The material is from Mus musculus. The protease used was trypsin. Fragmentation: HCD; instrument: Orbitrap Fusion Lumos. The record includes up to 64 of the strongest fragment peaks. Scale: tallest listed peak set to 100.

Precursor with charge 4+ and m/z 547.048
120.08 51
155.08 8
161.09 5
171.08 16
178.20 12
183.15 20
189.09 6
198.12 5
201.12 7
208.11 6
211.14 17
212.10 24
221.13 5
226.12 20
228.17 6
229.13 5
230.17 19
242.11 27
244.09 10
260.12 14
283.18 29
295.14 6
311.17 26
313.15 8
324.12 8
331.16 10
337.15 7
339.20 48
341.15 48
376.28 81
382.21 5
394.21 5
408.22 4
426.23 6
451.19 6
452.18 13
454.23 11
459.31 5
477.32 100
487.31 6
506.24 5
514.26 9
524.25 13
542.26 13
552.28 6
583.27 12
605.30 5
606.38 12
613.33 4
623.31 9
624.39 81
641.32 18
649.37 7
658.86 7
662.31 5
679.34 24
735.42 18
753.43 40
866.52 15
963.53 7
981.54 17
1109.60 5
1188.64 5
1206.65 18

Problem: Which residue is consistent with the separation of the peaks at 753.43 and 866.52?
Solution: They sit 113.09 apart, and that matches leucine or isoleucine (L/I) (residue mass 113.08).

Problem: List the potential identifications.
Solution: TSAAPGGVPLQPQDLEFTK(tmt)
Probability correct: 99%

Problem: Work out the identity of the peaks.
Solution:
y1 +K(tmt) 376.28
y2 +T 477.32
y3 +F 624.39
y4 +E 753.43
y5 +L 866.52
y6 +D 981.54
y7 +Q 1109.60
y8 +P 1206.65
y16²⁺ 963.53
b2 +TS 189.09
b3 +A 260.12
b4 +A 331.16
b7 +PGG 542.26
b8 +V 641.32
y2-H2O 459.31
y3-H2O 606.38
y4-H2O 735.42
y8-H2O 1188.64
y9-H2O²⁺ 658.86
b2-H2O 171.08
b3-H2O 242.11
b4-H2O 313.15
b7-H2O 524.25
b8-H2O 623.31
a2 161.09
a7 514.26
a8 613.33
internal PG 155.08
internal PL-CO 183.15
internal QP-CO 198.12
internal PL 211.14
internal PGG 212.10
internal QP 226.12
internal QD 244.09
internal PGGV 311.17
internal PLQ 339.20
internal PQD 341.15
internal PGGVP 408.22
internal PQDL 454.23
internal PQDLE 583.27
internal PLQPQD 679.34
imm(F) 120.08
whole tag 230.17

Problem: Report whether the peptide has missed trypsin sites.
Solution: No, none.

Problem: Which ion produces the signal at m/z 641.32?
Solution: m/z: 641.32 | Ion: b8 | Description: the first 8 residues (TSAAPGGV), charge 1+